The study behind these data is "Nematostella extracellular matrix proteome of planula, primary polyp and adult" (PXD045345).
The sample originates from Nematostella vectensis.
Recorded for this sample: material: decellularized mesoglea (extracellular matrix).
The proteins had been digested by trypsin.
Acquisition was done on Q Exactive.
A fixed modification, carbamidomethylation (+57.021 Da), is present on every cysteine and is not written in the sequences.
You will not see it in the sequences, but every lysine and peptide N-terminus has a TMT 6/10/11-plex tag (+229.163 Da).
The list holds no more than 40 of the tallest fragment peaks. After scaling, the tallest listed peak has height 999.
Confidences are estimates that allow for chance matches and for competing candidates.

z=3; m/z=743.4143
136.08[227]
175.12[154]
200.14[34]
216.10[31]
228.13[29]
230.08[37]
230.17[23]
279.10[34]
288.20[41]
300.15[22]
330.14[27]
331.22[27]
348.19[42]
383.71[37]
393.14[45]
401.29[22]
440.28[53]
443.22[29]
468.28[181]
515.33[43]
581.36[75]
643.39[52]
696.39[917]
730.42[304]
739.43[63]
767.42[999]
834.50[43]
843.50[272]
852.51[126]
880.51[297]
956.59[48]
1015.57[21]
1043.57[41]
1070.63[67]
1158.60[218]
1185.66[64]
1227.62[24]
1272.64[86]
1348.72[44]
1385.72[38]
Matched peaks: 175.12 -> y1+, 288.20 -> y2+, 401.29 -> y3+, 515.33 -> y4+, 643.39 -> y5+, 730.42 -> y6+, 843.50 -> y7+, 956.59 -> y8+, 1070.63 -> y9+, 1185.66 -> y10+, 1348.72 -> y11+, 331.22 -> b1+, 468.28 -> b2+, 581.36 -> b3+, 696.39 -> b4+, 767.42 -> b5+, 880.51 -> b6+, 1043.57 -> b7+, 1158.60 -> b8+, 1272.64 -> b9+, 1385.72 -> b10+, 440.28 -> a2+, 739.43 -> a5+, 852.51 -> a6+, 1015.57 -> a7+, 200.14 -> NL-CO internal, 216.10 -> SQ internal, 228.13 -> NL internal, 230.08 -> DN internal, 279.10 -> YD internal, 300.15 -> LDA internal, 330.14 -> SQN internal, 393.14 -> YDN internal, 443.22 -> LSQN internal, 136.08 -> imm(Y), 230.17 -> tag ion
Putative peptide: THLDALYDNLLSQNLLR (99%)
Chemical formula: C96[13C]4H163N26[15N]O30; Monoisotopic mass: 2227.2164 Da; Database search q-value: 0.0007; From protein: PCI domain-containing protein (NEMVEDRAFT_v1g219029, A7SXG5); Residues: 316-332; Measured neutral mass: 2227.221 Da; Residues the ladder does not order: none